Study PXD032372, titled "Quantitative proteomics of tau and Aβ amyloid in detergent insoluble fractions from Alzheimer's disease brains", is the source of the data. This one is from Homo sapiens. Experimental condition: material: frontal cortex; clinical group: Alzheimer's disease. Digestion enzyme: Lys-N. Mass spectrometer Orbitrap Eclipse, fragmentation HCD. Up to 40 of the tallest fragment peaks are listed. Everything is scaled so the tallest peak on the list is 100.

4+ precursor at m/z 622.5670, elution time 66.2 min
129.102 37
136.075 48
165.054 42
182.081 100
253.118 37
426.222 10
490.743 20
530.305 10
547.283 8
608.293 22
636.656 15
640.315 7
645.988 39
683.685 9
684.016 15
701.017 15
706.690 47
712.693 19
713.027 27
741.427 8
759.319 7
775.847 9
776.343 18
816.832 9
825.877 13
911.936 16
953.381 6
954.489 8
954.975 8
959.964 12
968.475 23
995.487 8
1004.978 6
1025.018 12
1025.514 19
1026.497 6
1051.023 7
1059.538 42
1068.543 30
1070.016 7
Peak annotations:
y1+ +Y 182.081
y2+ +A 253.118
b8++ 426.222
b9++ +E 490.743
b10++ +L 547.283
b16++ 911.936
b16+++ 608.293
b17++ +L 968.475
b17+++ 645.988
b18++ +L 1025.018
b18+++ 683.685
b19++ +S 1068.543
b19+++ 712.693
b17-NH3++ 959.964
b19-H2O++ 1059.538
imm. Y 136.075
b18+++ iso1 684.016
b19+++ iso1 713.027
b18++ iso1 1025.514
Top candidate: KAVTEQGHELSNEERNLLSVAY (90%)
Chemical formula: C106H171N31O38 | Monoisotopic mass: 2486.2401 Da | Precursor mass error: -0.5 ppm | Protein match: 14-3-3 protein beta/alpha (YWHAB, P31946) | Residues: 29-50 | Protein's organism: Homo sapiens | Precursor neutral mass: 2486.239 Da